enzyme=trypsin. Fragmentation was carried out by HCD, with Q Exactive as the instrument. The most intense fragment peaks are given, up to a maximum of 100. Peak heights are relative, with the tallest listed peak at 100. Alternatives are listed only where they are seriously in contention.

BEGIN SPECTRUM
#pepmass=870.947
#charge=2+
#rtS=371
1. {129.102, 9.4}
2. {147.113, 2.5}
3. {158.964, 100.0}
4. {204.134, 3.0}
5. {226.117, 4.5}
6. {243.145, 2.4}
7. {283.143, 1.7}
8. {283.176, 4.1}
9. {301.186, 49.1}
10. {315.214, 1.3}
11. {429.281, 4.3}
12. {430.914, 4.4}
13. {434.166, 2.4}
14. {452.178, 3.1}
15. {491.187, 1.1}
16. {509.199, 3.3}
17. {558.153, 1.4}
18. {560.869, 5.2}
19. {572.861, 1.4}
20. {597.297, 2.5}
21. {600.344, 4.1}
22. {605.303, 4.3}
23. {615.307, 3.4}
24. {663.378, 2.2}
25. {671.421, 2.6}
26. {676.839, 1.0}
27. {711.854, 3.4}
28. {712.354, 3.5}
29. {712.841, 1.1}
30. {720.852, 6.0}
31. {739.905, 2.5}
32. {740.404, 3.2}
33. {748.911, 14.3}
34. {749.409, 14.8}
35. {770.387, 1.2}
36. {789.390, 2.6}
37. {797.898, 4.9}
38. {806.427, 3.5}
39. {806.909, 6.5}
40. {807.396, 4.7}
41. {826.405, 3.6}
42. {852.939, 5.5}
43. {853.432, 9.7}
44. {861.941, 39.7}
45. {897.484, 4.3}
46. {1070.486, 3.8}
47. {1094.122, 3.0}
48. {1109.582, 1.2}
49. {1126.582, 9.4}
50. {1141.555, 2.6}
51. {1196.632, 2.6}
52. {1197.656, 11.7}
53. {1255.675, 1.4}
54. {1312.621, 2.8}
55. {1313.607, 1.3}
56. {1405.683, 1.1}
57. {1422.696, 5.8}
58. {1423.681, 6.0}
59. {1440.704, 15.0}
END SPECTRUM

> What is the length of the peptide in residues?
A total of 16 residues.

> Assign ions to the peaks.
129.102 = y1-18, 147.113 = y1, 204.134 = y2, 243.145 = int NK, 283.176 = y3-18, 301.186 = y3, 429.281 = y4, 597.297 = b5-18, 600.344 = y6, 615.307 = b5, 711.854 = b13-18^2, 712.354 = b6, 720.852 = b13^2, 739.905 = y14-18^2, 740.404 = y14-17^2, 748.911 = y14^2, 749.409 = y14^2 iso1, 789.390 = b15-17^2, 797.898 = b15^2, 806.427 = y15^2, 826.405 = y8-18, 861.941 = p-18^2, 897.484 = b8, 1126.582 = y11, 1141.555 = b10, 1312.621 = b12, 1422.696 = b13-18, 1423.681 = b13-17, 1440.704 = b13

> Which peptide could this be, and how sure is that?
1) EDNKKPGKEDGNKPGK (99%)

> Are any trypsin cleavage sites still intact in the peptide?
2, namely after K4 and K8.

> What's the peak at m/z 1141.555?
The peak at m/z 1141.555 is assigned to b10, which represents the first 10 residues (EDNKKPGKED), charge 1+.